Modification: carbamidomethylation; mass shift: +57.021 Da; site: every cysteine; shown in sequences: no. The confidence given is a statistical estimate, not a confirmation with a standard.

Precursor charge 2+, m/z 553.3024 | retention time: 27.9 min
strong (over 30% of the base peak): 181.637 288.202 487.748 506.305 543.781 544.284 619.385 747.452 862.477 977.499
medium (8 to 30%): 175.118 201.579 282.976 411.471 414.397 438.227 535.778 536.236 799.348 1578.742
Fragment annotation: 175.118 y1 | 288.202 y2 | 506.305 y4 | 619.385 y5 | 747.452 y6 | 862.477 y7 | 977.499 y8
ID: KDDQIFALR
Probability: 0.99
Modifications: none; Calculated mass: 1104.5928 Da; Matched intensity: 47%; Backbone bonds with an ion: 7 of 8; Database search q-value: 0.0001; Source protein: Actin-like protein ARP8 (ARP8, Q12386); Protein positions: 211-219

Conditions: The material is from Saccharomyces cerevisiae. Conditions of this sample: strain: BY4741; material: isolated vacuoles; genotype: vps35 deletion; time: stationary phase. The sample was digested using trypsin. Fragmentation: HCD; instrument: Orbitrap Eclipse.